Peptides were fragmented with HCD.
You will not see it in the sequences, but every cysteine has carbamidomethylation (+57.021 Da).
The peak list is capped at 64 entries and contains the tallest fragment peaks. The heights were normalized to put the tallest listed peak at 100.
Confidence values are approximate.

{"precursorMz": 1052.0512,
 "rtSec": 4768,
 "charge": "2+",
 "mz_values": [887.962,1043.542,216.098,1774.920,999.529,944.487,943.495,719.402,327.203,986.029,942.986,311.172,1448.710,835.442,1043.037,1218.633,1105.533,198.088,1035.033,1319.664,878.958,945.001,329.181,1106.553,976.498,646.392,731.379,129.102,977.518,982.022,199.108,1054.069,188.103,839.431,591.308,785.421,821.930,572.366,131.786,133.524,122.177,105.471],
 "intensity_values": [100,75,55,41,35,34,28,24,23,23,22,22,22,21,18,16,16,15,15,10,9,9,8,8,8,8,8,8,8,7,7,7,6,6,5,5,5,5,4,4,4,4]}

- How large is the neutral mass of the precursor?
  From (m/z − 1.00728) × 2 we get 2102.088 Da.

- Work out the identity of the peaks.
  188.103	a2
198.088	b2-H2O
199.108	int. PT
216.098	b2
311.172	b3-H2O
327.203	int. PTK
329.181	b3
591.308	y5
719.402	y6
839.431	y14^2
878.958	y15-H2O^2
887.962	y15^2
942.986	b16^2
943.495	b16^2+i
944.487	y16^2
976.498	y8
986.029	y17-H2O^2
999.529	b17^2
1043.037	precursor-H2O^2
1043.542	precursor-NH3^2
1105.533	y9
1218.633	y10
1319.664	y11
1448.710	y12
1774.920	y15

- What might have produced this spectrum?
  * NTLPTKETIEQEKRSEIS (99%)

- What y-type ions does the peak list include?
  y5, y6, y8, y9, y10, y11, y12, y14, y15 and y16.

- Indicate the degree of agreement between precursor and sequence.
  We calculate m/z 1052.0500, so the error is +1.1 ppm.